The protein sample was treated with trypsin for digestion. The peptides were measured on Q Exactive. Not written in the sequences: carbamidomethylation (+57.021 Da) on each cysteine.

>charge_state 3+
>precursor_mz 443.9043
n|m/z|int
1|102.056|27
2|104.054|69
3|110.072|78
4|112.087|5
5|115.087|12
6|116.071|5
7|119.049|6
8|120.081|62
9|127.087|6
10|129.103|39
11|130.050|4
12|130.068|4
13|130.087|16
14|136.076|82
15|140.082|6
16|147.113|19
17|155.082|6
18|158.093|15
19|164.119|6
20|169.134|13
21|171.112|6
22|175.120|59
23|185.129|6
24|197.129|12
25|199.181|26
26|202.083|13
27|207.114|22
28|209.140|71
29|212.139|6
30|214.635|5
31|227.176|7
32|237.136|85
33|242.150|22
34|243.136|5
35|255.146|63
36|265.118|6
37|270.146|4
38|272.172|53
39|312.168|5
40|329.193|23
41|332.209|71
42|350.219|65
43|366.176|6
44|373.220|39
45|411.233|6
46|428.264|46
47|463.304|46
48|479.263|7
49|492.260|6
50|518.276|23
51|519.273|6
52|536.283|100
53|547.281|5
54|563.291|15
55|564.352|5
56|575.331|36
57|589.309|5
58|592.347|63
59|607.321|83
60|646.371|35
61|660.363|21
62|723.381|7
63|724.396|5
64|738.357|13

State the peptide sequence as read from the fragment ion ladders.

The 3+ precursor ion, m/z 443.9043, has neutral mass 1328.691 Da.

y fragments, read from the C-terminus, starting with one water and one proton (19.018):
y1 175.120: +156.102 = R
y2 272.172: +97.052 = P
y3 373.220: +101.048 = T
y4 536.283: +163.063 = Y
y5 607.321: +71.038 = A
y6 738.357: +131.036 = M
Intact peptide (MH+) less the final y ion: 591.34 = unidentified residues

The b series goes from the N-terminus, and its starting value is a proton (1.007):
b2 237.136: +236.129 = a gap that fits H + V (order open)
b3 350.219: +113.083 = L/I
b4 463.304: +113.085 = L/I
b5 592.347: +129.043 = E
b6 723.381: +131.034 = M

Putting the steps together: [236.129 Da]LLEMAYTPR. This is not a full sequence. Each L may be isoleucine.

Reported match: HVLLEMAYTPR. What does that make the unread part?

Gap 236.129 -> HV (236.127)
Peptide mass: 1328.691 Da (calculated).

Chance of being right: 99%
Explained peaks: 102.056 Imm-E, 104.054 Imm-M, 110.072 Imm-H, 112.087 Imm-R-NH3, 136.076 Imm-Y, 158.093 y1-NH3, 175.120 y1, 199.181 internal-LL-CO, 209.140 a2, 227.176 internal-LL, 237.136 b2, 243.136 internal-LE, 255.146 y2-NH3, 265.118 internal-YT, 272.172 y2, 332.209 b3-H2O, 350.219 b3, 373.220 y3, 463.304 b4, 518.276 y4-H2O, 536.283 y4, 564.352 a5, 589.309 y5-H2O, 592.347 b5, 607.321 y5, 723.381 b6, 738.357 y6